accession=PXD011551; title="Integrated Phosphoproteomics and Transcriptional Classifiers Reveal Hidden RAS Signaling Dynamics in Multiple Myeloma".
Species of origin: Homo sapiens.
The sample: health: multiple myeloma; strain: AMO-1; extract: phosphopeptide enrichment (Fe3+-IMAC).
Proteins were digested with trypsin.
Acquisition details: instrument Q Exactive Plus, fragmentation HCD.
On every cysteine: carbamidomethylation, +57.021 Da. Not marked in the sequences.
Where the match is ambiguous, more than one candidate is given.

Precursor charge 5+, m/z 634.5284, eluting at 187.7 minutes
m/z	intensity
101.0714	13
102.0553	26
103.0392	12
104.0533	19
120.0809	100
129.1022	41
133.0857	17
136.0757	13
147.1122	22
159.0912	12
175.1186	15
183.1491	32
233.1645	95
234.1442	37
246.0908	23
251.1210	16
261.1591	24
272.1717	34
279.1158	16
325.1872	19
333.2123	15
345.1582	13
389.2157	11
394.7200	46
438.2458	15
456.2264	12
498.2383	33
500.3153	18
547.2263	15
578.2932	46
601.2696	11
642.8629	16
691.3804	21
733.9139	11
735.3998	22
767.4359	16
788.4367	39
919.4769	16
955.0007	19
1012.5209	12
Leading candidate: LFDQQLS[Phospho]PGLRPRPQVPGEANPINMVSK
Assignment confidence: 90%
Monoisotopic mass: 3167.5951 Da
Bond coverage: 7 of 27
From protein: Phosphatidylinositol 3,4,5-trisphosphate 5-phosphatase 1 (INPP5D, Q92835)
Residues: 237-264
Fragment assignments: 101.0714 Imm-Q; 102.0553 Imm-E; 104.0533 Imm-M; 120.0809 Imm-F; 129.1022 y1-H2O; 147.1122 y1; 233.1645 a2; 234.1442 y2; 246.0908 int(NM); 261.1591 b2; 325.1872 int(PQV); 333.2123 y3; 345.1582 int(NMV); 394.7200 y7^2; 456.2264 int(PINM); 578.2932 y5; 691.3804 y6; 788.4367 y7